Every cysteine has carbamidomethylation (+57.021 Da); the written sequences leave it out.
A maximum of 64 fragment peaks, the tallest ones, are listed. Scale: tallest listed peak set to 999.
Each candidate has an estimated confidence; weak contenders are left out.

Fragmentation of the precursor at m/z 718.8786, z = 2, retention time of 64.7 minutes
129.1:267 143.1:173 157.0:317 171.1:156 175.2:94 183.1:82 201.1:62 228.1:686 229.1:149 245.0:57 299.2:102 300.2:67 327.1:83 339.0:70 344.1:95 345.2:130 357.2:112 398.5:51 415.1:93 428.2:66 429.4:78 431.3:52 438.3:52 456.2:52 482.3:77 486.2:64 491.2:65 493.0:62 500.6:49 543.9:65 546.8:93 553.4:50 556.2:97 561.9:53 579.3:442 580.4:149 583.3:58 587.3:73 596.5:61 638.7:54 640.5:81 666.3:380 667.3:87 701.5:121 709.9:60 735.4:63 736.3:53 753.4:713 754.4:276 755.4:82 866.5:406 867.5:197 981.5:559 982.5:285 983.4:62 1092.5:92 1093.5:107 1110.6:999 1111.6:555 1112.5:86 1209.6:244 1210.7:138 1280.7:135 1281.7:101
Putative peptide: GVAVEDLSSPHGIR - 0.99
Modified residues: none
Chemical formula: C61H101N19O21
Mass error: +0.5 ppm
Explained intensity: 78%
Backbone bonds with an ion: 11 of 13
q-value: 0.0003
Observed mass: 1435.743 Da
Residues the ladder does not order: G1-V2, G12-I13
Ion assignments:
129.1 267 a2
143.1 173 n/a
157.0 317 b2
171.1 156 n/a
175.2 94 y1
183.1 82 n/a
201.1 62 n/a
228.1 686 b3
229.1 149 n/a
245.0 57 n/a
299.2 102 a4
300.2 67 n/a
327.1 83 b4
339.0 70 n/a
344.1 95 n/a
345.2 130 y3
357.2 112 n/a
398.5 51 n/a
415.1 93 n/a
428.2 66 a5
429.4 78 n/a
431.3 52 n/a
438.3 52 b5-H2O
456.2 52 b5
482.3 77 y4
486.2 64 n/a
491.2 65 y9^2
493.0 62 n/a
500.6 49 n/a
543.9 65 n/a
546.8 93 b11^2 or y10-H2O^2
553.4 50 b6-H2O
556.2 97 n/a
561.9 53 n/a
579.3 442 y5
580.4 149 y5 M+1
583.3 58 n/a
587.3 73 n/a
596.5 61 y11-H2O^2
638.7 54 n/a
640.5 81 n/a
666.3 380 y6
667.3 87 y6 M+1
701.5 121 n/a
709.9 60 p-H2O^2
735.4 63 y7-H2O
736.3 53 n/a
753.4 713 y7
754.4 276 y7 M+1
755.4 82 n/a
866.5 406 y8
867.5 197 y8 M+1
981.5 559 y9
982.5 285 y9 M+1
983.4 62 n/a
1092.5 92 b11
1093.5 107 y10-NH3
1110.6 999 y10
1111.6 555 y10 M+1
1112.5 86 n/a
1209.6 244 y11
1210.7 138 y11 M+1
1280.7 135 y12
1281.7 101 y12 M+1

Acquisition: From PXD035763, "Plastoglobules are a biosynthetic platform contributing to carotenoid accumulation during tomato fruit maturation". Sample from Solanum lycopersicum. Conditions of this sample: strain: Micro-Tom; material: fruit plastoglobules. Peptides were generated by digestion with trypsin. MS instrument: Orbitrap Exploris 480. The fragment scans are low resolution (about ±0.5 m/z).